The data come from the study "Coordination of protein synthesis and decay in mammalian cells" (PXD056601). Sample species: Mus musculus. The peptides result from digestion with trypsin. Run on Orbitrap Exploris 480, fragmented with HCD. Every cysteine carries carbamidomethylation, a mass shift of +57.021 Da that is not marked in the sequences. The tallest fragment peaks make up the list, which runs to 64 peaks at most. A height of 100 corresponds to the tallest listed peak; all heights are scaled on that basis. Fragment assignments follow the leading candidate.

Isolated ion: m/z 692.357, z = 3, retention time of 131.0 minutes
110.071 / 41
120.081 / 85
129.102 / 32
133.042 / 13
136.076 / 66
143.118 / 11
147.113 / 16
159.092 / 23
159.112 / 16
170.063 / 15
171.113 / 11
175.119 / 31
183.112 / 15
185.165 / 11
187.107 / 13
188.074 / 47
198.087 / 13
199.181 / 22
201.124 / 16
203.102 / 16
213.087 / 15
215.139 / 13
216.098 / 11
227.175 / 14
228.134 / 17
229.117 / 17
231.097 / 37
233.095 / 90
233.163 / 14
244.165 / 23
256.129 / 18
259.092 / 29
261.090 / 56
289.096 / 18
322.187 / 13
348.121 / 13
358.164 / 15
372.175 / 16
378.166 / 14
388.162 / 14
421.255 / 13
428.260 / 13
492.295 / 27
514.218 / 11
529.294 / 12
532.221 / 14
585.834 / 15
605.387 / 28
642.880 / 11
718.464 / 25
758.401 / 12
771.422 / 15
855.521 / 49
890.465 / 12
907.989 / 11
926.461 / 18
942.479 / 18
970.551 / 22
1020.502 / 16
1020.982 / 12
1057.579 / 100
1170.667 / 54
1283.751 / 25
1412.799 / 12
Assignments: y1 175.119 | y2 322.187 | y3 421.255 | y4 492.295 | y6 718.464 | y7 855.521 | y7++ 428.260 | y8 970.551 | y9 1057.579 | y9++ 529.294 | y10 1170.667 | y10++ 585.834 | y11 1283.751 | y12 1412.799 | y13++ 771.422 | y16++ 907.989 | b2 261.090 | b3 348.121 | a2 233.095 | int. AV-CO 143.118 | int. SV-CO 159.112 | int. AV 171.113 | int. IS-H2O 183.112 | int. SV 187.107 | int. LI-CO 199.181 | int. IS 201.124 | int. LI 227.175 | int. VE 229.117 | int. EE-CO 231.097 | int. EE 259.092 | int. VEE 358.164 | int. EEL 372.175 | imm H 110.071 | imm F 120.081
Best hit: MESSVEELISDHLLAVFR (0.90)
Molecular formula: C91H147N23O30S | Calculated mass: 2074.0405 Da | Explained intensity: 63% | Bonds covered: 14 of 17 | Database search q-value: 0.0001 | Protein match: tRNA pseudouridine synthase Pus10 (Pus10, Q9D3U0) | Measured neutral mass: 2074.049 Da